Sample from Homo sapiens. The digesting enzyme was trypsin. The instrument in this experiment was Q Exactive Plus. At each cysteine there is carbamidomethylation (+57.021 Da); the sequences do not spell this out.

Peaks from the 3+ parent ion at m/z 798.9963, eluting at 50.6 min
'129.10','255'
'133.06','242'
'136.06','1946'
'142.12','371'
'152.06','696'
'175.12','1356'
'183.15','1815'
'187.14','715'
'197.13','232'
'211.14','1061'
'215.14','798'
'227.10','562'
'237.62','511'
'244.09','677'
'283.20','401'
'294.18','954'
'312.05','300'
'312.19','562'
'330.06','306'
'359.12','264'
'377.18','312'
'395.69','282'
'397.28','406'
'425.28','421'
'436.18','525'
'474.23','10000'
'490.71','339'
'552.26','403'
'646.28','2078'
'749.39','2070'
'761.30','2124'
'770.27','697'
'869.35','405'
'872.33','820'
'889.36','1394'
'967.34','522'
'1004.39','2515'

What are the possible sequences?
{"LTPLPEDNS(ph)MNVDQDGDPSDR": "99%"}

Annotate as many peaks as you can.
175.12: y1; 183.15: internal PL-CO; 187.14: a2; 197.13: b2-H2O; 211.14: internal PL; 215.14: b2; 227.10: internal PE; 237.62: y4++; 244.09: internal DQ; 294.18: b3-H2O; 312.19: b3; 359.12: internal EDN; 377.18: y3; 397.28: a4; 425.28: b4; 436.18: y8-H2O++; 474.23: y4; 552.26: internal PLPED; 646.28: y6; 761.30: y7; 872.33: y8-NH3; 889.36: y8; 1004.39: y9

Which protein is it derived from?
DNA-dependent protein kinase catalytic subunit (PRKDC, P78527), residues 3197 to 3217.

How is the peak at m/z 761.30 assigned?
m/z 761.30 corresponds to y7, i.e. the last 7 residues (DGDPSDR), charge 1+.